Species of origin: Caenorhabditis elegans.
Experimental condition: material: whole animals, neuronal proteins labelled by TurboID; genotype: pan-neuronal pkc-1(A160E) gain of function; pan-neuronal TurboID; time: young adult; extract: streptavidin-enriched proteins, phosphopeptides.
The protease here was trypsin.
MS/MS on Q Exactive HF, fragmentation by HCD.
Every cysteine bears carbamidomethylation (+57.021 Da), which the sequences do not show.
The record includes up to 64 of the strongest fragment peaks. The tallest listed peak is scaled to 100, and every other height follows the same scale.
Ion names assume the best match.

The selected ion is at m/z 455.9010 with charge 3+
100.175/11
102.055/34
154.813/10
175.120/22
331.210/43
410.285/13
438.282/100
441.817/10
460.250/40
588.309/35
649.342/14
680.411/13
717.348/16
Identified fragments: b_4-H3PO4 at 438.282 | y_3 at 331.210 | y_4 at 460.250 | y_5 at 588.309 | imm. E at 102.055 | y_1 at 175.120 | y_6 at 717.348 | b_5 at 649.342 | b_6-H3PO4 at 680.411
Top hit: RVS(ph)LLEQEGVR
Estimated probability: 99%
PTMs: phosphorylation on S3; Elemental formula: C54H97N18O21P; Theoretical neutral mass: 1364.6813 Da; Error: -0.1 ppm; Share of listed intensity explained: 88%; Bond coverage: 5 of 10